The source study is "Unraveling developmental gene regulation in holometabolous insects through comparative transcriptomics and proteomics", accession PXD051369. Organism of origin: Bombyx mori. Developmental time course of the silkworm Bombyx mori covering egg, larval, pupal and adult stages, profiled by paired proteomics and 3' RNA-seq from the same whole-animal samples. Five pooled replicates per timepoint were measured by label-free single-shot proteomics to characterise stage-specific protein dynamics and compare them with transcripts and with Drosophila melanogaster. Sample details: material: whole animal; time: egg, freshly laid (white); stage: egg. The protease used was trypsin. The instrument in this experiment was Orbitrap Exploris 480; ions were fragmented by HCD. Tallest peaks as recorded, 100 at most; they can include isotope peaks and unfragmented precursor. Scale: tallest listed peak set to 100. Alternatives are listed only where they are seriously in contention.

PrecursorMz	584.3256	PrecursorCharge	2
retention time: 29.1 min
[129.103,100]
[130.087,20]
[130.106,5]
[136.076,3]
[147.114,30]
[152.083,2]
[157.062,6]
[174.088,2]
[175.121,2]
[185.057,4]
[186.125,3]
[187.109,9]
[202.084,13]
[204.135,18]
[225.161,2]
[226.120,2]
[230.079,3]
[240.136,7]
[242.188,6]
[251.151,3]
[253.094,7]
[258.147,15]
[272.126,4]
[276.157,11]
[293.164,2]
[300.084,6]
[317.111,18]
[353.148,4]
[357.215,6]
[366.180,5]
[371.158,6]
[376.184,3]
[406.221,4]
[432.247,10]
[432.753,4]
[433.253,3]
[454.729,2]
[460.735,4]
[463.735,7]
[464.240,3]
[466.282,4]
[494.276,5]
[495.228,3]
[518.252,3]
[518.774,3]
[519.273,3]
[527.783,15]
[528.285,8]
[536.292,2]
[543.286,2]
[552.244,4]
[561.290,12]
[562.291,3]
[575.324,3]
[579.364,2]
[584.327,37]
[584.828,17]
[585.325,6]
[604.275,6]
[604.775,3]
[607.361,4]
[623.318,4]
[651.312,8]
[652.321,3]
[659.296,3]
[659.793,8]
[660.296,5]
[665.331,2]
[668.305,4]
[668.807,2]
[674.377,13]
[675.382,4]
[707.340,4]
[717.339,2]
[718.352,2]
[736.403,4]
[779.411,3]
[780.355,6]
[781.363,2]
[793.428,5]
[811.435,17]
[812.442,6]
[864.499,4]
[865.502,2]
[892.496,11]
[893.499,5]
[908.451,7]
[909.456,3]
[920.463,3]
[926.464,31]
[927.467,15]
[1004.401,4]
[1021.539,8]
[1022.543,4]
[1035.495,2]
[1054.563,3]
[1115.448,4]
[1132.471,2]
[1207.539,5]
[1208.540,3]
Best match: LKDHLEGVEK, high
Chemical formula: C51H86N14O17
Theoretical neutral mass: 1166.6295 Da
Matched intensity: 69%
Bond coverage: 9 of 9
Species: Bombyx mori
Measured neutral mass: 1166.637 Da
Ions assigned: 147.114 = y1+, 276.157 = y2+, 432.247 = y4+, 561.290 = y5+, 674.377 = y6+, 811.435 = y7+, 406.221 = y7++, 926.464 = y8+, 463.735 = y8++, 1054.563 = y9+, 527.783 = y9++, 242.188 = b2+, 357.215 = b3+, 494.276 = b4+, 607.361 = b5+, 736.403 = b6+, 793.428 = b7+, 892.496 = b8+, 1021.539 = b9+, 129.103 = y1-H2O+, 130.087 = y1-NH3+, 258.147 = y2-H2O+, 543.286 = y5-H2O+, 908.451 = y8-H2O+, 454.729 = y8-H2O++, 518.774 = y9-H2O++, 225.161 = b2-NH3+, 466.282 = a4+, 579.364 = a5+, 864.499 = a8+, 575.324 = precursor-H2O++, 584.327 = precursor++, 251.151 = int HL, 253.094 = int DH, 366.180 = int DHL, 130.106 = y1-H2O+ 13C, 433.253 = y4+ 13C, 464.240 = y8++ 13C, 519.273 = y9-H2O++ 13C, 528.285 = y9++ 13C, 562.291 = y5+ 13C, 584.828 = precursor++ 13C, 585.325 = precursor++ 13C2, 675.382 = y6+ 13C, 812.442 = y7+ 13C, 865.502 = a8+ 13C, 893.499 = b8+ 13C, 909.456 = y8-H2O+ 13C, 927.467 = y8+ 13C, 1022.543 = b9+ 13C